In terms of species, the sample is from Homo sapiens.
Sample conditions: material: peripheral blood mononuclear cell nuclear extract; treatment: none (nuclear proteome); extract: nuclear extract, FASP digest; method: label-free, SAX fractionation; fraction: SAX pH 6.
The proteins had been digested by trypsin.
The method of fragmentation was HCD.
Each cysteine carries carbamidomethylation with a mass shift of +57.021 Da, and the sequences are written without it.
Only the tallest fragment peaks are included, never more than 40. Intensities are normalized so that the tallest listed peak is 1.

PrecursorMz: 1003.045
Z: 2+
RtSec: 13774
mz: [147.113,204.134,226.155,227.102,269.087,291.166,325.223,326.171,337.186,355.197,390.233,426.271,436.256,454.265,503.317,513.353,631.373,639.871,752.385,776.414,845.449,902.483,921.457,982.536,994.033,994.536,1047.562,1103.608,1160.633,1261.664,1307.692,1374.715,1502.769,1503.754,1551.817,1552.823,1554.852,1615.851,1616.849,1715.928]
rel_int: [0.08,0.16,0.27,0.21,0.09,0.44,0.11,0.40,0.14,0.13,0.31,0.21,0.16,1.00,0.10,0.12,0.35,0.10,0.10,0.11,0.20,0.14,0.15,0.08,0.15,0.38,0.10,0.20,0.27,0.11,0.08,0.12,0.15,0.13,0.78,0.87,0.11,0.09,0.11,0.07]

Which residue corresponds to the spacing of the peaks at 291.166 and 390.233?
The difference is 99.067, which corresponds to valine (V), residue mass 99.068.

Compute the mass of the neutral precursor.
2004.075 Da. Working: subtract the proton mass 1.00728 from the m/z, then multiply by 2.

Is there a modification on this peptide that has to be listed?
The answer is no.

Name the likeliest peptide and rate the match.
KPEVPFFGPLFDGAIVSGK - 99%

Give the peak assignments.
y1: 147.113
y2: 204.134
y3: 291.166
y4: 390.233
y5: 503.317
y7: 631.373
y11: 1103.608
y12: 1160.633
y13: 1307.692
y15: 1551.817
y15^2: 776.414
b2: 226.155
b3: 355.197
b4: 454.265
b7: 845.449
b8: 902.483
b12: 1374.715
b14: 1502.769
b15: 1615.851
b3-H2O: 337.186
b4-H2O: 436.256
a4: 426.271
prec-H2O^2: 994.033
prec-NH3^2: 994.536
int PE: 227.102
int PEV: 326.171
y15 isotope: 1552.823
b15 isotope: 1616.849

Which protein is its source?
Ral GTPase-activating protein subunit alpha-2 (RALGAPA2, Q2PPJ7), residues 1787 to 1805.